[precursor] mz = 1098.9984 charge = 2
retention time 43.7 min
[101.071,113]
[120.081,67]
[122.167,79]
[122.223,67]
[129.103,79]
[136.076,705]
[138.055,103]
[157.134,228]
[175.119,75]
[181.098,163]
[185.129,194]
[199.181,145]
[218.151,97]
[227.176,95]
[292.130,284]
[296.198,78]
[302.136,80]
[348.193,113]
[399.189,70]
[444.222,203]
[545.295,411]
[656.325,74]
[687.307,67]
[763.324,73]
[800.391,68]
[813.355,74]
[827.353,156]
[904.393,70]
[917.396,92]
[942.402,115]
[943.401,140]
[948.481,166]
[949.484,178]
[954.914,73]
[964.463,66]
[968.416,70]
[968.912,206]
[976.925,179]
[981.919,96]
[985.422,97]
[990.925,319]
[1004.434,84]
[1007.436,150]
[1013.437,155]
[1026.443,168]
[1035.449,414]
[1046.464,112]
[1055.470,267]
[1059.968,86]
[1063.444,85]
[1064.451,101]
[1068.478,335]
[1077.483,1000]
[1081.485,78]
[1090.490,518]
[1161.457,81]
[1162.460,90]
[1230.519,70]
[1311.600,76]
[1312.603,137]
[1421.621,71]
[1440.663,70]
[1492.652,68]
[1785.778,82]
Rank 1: ALYQTEAFTADFQQPTEAK and a potassium ion in place of a proton (+37.956 Da), position not fixed by the fragments [tentative]
Peaks accounted for:
[101.071,113] (immonium Q)
[120.081,67] (immonium F)
[122.167,79] (n/a)
[122.223,67] (n/a)
[129.103,79] (y1-H2O+)
[136.076,705] (immonium Y)
[138.055,103] (n/a)
[157.134,228] (a2+)
[175.119,75] (n/a)
[181.098,163] (n/a)
[185.129,194] (b2+)
[199.181,145] (n/a)
[218.151,97] (y2+)
[227.176,95] (n/a)
[292.130,284] (n/a)
[296.198,78] (n/a)
[302.136,80] (int(TEA))
[348.193,113] (b3+)
[399.189,70] (int(PTEA))
[444.222,203] (n/a)
[545.295,411] (y5+)
[656.325,74] (y6-NH3+)
[687.307,67] (n/a)
[763.324,73] (n/a)
[800.391,68] (n/a)
[813.355,74] (n/a)
[827.353,156] (n/a)
[904.393,70] (n/a)
[917.396,92] (n/a)
[942.402,115] (n/a)
[943.401,140] (n/a)
[948.481,166] (y8+)
[949.484,178] (y8+ iso1)
[954.914,73] (n/a)
[964.463,66] (n/a)
[968.416,70] (n/a)
[968.912,206] (n/a)
[976.925,179] (n/a)
[981.919,96] (n/a)
[985.422,97] (n/a)
[990.925,319] (n/a)
[1004.434,84] (n/a)
[1007.436,150] (n/a)
[1013.437,155] (n/a)
[1026.443,168] (n/a)
[1035.449,414] (n/a)
[1046.464,112] (n/a)
[1055.470,267] (n/a)
[1059.968,86] (n/a)
[1063.444,85] (b9+)
[1064.451,101] (b9+ iso1)
[1068.478,335] (n/a)
[1077.483,1000] (n/a)
[1081.485,78] (n/a)
[1090.490,518] (precursor-NH3++)
[1161.457,81] (n/a)
[1162.460,90] (n/a)
[1230.519,70] (n/a)
[1311.600,76] (n/a)
[1312.603,137] (n/a)
[1421.621,71] (n/a)
[1440.663,70] (n/a)
[1492.652,68] (n/a)
[1785.778,82] (n/a)

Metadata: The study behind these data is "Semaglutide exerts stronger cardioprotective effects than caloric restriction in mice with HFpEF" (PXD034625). The sample material stems from Mus musculus. Recorded for this sample: material: blood plasma. Digestion enzyme: trypsin. Fragmentation mode: HCD.